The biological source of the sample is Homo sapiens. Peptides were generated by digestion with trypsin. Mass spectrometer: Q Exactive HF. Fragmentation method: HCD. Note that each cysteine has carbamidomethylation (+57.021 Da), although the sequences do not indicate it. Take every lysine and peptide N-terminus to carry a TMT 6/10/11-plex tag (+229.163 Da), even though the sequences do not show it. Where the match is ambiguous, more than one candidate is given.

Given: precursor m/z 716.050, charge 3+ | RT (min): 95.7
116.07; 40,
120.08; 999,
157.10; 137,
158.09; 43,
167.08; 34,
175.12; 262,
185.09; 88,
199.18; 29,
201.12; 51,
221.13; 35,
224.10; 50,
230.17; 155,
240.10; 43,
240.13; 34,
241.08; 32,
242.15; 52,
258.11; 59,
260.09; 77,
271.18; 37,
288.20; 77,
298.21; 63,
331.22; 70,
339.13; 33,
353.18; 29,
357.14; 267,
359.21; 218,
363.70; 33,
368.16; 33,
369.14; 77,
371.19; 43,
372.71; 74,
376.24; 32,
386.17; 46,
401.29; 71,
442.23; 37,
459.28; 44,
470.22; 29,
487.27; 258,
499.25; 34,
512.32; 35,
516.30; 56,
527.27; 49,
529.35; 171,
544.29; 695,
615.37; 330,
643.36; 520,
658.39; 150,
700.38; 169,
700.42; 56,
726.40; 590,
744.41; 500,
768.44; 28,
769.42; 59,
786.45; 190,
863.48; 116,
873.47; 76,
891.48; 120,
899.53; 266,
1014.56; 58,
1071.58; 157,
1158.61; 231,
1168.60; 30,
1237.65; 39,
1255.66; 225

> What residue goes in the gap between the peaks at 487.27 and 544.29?
The difference is 57.02, which corresponds to glycine (G), residue mass 57.02.

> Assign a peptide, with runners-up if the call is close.
1. EQGVTFPSGDIQEQLIR: near certain

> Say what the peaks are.
120.08 immonium F; 157.10 int. GV; 158.09 y1-NH3; 167.08 int. PS-H2O; 175.12 y1; 185.09 int. PS; 201.12 int. VT; 230.17 tag ion; 240.10 int. QE-H2O; 242.15 int. IQ; 258.11 int. QE; 260.09 int. SGD; 271.18 y2-NH3; 288.20 y2; 331.22 a1; 353.18 int. IQE-H2O; 357.14 int. PSGD; 359.21 b1; 368.16 int. QEQ-H2O; 371.19 int. IQE; 386.17 int. QEQ; 401.29 y3; 459.28 a2; 470.22 int. PSGDI; 487.27 b2; 499.25 int. IQEQ; 512.32 y4-NH3; 516.30 a3; 527.27 b3-NH3; 529.35 y4; 544.29 b3; 615.37 a4; 643.36 b4; 658.39 y5; 726.40 b5-H2O; 744.41 b5; 768.44 y6-H2O; 769.42 y6-NH3; 786.45 y6; 863.48 a6; 873.47 b6-H2O; 891.48 b6; 899.53 y7; 1014.56 y8; 1071.58 y9; 1158.61 y10; 1237.65 y11-H2O; 1255.66 y11

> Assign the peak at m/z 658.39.
At m/z 658.39: y5, corresponding to the last 5 residues (EQLIR), charge 1+.

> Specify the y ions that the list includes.
y1, y2, y3, y4, y5, y6, y7, y8, y9, y10 and y11.

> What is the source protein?
Fatty acid synthase (FASN, P49327), residues 258 to 274.